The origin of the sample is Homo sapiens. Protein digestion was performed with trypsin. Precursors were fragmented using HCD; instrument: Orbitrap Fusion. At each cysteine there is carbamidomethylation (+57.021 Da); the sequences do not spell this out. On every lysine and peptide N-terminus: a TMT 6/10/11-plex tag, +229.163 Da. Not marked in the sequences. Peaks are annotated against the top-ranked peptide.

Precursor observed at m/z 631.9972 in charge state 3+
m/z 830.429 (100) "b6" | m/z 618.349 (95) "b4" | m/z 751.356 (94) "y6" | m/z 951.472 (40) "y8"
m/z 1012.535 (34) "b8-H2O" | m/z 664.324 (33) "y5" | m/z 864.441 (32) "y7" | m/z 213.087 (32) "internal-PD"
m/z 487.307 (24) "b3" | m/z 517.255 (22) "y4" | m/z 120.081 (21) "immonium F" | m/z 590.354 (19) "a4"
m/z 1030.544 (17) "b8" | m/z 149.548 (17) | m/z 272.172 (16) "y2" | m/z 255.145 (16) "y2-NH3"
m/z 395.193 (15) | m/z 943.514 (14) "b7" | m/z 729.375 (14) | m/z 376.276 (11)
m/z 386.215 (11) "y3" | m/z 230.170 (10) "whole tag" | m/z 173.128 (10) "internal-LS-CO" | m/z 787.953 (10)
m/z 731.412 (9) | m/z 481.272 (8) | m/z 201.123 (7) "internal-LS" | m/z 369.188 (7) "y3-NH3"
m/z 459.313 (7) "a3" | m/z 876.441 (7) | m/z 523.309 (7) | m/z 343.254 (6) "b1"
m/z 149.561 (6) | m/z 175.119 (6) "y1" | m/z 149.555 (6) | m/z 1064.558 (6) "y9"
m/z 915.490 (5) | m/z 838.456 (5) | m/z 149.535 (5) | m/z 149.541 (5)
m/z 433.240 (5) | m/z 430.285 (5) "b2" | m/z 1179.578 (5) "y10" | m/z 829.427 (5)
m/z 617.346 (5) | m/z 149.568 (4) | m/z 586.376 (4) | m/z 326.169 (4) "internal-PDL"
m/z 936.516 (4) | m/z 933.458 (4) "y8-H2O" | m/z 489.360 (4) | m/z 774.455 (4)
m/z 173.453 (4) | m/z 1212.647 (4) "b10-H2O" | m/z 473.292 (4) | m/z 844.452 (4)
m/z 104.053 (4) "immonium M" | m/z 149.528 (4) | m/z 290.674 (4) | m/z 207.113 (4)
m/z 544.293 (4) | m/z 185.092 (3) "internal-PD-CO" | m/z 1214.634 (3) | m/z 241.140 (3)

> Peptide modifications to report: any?
No.

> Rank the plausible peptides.
LSGMPDLSLSFMNPR
How sure: 99%
Lower-ranked matches: n/a